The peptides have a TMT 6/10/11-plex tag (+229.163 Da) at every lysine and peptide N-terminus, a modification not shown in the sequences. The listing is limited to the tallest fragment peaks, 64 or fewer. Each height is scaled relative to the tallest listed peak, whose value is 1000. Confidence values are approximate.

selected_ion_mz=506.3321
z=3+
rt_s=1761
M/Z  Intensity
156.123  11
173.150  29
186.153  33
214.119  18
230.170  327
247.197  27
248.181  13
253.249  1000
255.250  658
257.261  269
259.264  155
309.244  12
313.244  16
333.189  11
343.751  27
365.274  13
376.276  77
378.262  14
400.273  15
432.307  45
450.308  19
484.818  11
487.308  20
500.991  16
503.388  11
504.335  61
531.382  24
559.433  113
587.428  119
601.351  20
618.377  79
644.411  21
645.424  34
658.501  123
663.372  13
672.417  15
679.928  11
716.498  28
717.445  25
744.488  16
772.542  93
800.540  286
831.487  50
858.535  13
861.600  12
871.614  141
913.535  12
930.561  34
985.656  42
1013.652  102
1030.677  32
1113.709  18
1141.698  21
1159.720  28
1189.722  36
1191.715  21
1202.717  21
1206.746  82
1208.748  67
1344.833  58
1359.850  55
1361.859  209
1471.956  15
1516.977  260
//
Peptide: KVNVNQK (confidence 99%)
Theoretical neutral mass: 1515.9705 Da
Precursor mass error: +2.6 ppm
Backbone bonds with an ion: 6 of 6
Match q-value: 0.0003
Neutral mass: 1515.974 Da
Peak annotations:
* 230.170 = cleaved tag
* 800.540 = b3
* 1516.977 = precursor
* 658.501 = a2
* 587.428 = b1
* 559.433 = a1
* 1013.652 = b5
* 772.542 = a3
* 618.377 = y3
* 376.276 = y1
* 504.335 = y2
* 831.487 = y5
* 985.656 = a5
* 930.561 = y6
* 343.751 = b2 2+
* 717.445 = y4
* 601.351 = y3-NH3
* 487.308 = y2-NH3
* 450.308 = b4 2+
* 913.535 = y6-NH3

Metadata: Biological source: Lathyrus oleraceus subsp. oleraceus. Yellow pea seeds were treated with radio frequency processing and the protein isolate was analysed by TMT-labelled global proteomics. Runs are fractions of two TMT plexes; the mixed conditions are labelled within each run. The sample: material: seed protein isolate. Proteolysis: trypsin. Spectrometer: Q Exactive.